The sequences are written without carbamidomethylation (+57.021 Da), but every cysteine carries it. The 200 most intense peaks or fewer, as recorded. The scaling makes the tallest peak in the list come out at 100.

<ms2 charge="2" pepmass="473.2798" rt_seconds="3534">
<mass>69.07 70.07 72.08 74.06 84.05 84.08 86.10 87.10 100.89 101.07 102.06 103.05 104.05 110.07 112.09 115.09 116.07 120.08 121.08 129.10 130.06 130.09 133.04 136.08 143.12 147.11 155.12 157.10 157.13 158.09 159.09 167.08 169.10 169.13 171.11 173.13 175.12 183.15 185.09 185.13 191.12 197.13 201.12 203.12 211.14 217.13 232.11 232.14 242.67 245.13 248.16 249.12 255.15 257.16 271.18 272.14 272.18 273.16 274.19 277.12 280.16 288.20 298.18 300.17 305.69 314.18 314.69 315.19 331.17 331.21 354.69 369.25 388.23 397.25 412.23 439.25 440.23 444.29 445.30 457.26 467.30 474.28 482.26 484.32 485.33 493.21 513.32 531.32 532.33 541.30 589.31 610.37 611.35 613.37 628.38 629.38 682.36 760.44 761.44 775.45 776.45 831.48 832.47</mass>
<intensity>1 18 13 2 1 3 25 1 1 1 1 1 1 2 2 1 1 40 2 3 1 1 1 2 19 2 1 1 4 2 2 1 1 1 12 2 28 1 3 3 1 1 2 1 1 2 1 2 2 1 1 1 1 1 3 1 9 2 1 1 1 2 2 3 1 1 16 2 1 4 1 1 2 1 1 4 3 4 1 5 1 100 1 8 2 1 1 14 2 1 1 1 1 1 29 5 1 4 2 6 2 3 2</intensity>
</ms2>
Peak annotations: 175.12 is y1 +R, 272.18 is y2 +P, 484.32 is y4 +VL, 242.67 is y4(2+), 271.18 is y5(2+) +G, 628.38 is y6 +S, 314.69 is y6(2+), 775.45 is y7 +F, 388.23 is y7(2+), 171.11 is b2 +GL, 158.09 is y1-NH3, 255.15 is y2-NH3, 467.30 is y4-NH3, 610.37 is y6-H2O, 611.35 is y6-NH3, 305.69 is y6-H2O(2+), 300.17 is b3-H2O, 143.12 is a2, 129.10 is int. GV-CO, 157.10 is int. GV, 183.15 is int. LP-CO, 211.14 is int. LP, 70.07 is Imm-P, 72.08 is Imm-V, 86.10 is Imm-L/I, 112.09 is Imm-R-NH3, 120.08 is Imm-F, 87.10 is Imm-L/I 13C, 121.08 is Imm-F 13C, 315.19 is y6(2+) 13C, 485.33 is y4 13C, 629.38 is y6 13C, 776.45 is y7 13C
Candidate: GLFSGVLPR
ID confidence: 85%
Other candidates: other (confidence 15%)
Mods: none
Molecular formula: C44H72N12O11
Calculated mass: 944.5444 Da
Matched intensity: 55%
Backbone bonds with an ion: 6 of 8
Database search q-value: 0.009
Protein match: S-adenosylmethionine mitochondrial carrier protein (DPMN_163724, A0A9D4IRL5)
Species: Dreissena polymorpha
Order taken from the database: G1-L2, V6-L7

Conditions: The sample originates from Dreissena polymorpha. Digestion was done with trypsin. What were the spectra measured on? Q Exactive.